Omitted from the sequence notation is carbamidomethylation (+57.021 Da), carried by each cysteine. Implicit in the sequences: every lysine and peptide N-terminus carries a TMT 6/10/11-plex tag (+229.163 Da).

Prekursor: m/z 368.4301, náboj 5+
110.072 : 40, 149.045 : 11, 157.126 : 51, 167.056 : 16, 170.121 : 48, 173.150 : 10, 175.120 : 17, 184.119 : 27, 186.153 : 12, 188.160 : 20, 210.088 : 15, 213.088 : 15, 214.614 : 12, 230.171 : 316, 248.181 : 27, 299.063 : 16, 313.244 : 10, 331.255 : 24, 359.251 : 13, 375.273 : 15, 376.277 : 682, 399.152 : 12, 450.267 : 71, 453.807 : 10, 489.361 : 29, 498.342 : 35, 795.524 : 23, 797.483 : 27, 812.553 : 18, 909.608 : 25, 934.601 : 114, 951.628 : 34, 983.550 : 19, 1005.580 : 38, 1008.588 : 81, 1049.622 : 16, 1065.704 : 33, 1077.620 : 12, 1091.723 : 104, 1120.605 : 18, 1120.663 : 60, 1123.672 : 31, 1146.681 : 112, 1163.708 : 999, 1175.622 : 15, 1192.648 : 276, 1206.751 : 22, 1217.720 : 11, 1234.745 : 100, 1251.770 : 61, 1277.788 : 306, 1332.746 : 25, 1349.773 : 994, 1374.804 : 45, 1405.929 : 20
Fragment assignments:
110.072	imm H
184.119	b1(2+)
213.088	internal PD
230.171	whole tag
359.251	y1-17
376.277	y1
399.152	internal PDAD
489.361	y2
795.524	b3
934.601	b4-17
951.628	b4
1146.681	b6-17
1163.708	b6
1206.751	a7
1217.720	b7-17
1234.745	b7
1332.746	b8-17
1349.773	b8
Best match: HAKRPDADLK - 99%
Modifications: only the fixed ones
Share of listed intensity explained: 69%
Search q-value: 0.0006
Protein's organism: Homo sapiens

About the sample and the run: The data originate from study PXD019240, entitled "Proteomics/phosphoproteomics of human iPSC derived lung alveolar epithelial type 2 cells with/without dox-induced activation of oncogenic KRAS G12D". The biological material was derived from Homo sapiens. The sample: strain: iPSC line with NKX2-1 GFP and SFTPC tdTomato reporters; material: iPSC-derived alveolar epithelial type 2 cells; genotype: doxycycline-inducible KRAS G12D in AAVS1; extract: whole proteome; tmt mix: doxycycline vs vehicle. Peptides were produced with trypsin as the protease. Instrument = Q Exactive HF-X. Processing: isotope clusters collapsed and converted to charge 1; other peaks left as measured.